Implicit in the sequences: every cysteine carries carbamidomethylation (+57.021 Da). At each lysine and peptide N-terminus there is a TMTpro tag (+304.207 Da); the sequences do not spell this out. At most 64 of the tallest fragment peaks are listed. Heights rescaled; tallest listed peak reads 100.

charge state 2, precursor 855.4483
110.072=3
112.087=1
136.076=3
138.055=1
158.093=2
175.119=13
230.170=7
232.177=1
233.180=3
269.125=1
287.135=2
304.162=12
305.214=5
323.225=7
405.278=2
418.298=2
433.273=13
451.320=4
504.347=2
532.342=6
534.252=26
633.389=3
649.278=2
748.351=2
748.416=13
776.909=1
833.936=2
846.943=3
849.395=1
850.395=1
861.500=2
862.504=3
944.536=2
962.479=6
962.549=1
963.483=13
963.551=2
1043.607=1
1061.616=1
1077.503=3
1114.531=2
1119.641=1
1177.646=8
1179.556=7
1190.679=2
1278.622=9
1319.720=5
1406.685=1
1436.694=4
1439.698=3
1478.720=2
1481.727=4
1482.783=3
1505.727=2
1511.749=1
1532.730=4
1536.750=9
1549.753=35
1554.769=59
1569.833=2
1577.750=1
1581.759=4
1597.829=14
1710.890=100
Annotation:
112.09,R-NH3 immonium
158.09,y1-NH3
175.12,y1
287.14,y2-NH3
304.16,y2
305.21,tag ion
405.28,a1
433.27,b1
504.35,a2
532.34,b2
534.25,y4
633.39,b3
649.28,y5
748.35,y6
748.42,b4
846.94,parent-NH3++
849.40,y7
861.50,b5
944.54,b6-H2O
962.48,y8
962.55,b6
1043.61,b7-H2O
1061.62,b7
1077.50,y9
Potential peptides:
  QVTDLTVDTEER | confident
Modified residues: only the fixed ones
Calculated monoisotopic mass: 1708.8804 Da
Intensity explained: 27%
Bonds covered: 10 of 11
Species: Python bivittatus
Observed mass: 1708.882 Da

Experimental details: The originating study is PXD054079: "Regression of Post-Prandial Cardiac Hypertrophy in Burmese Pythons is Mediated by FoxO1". Taxonomy: Python bivittatus. Sample details: material: heart ventricle tissue; mixed: pooled feeding timepoints (TMT multiplex). Proteins were digested with trypsin. Source instrument: Q Exactive HF-X. Charge deconvolution was applied to those fragments whose charge was readable.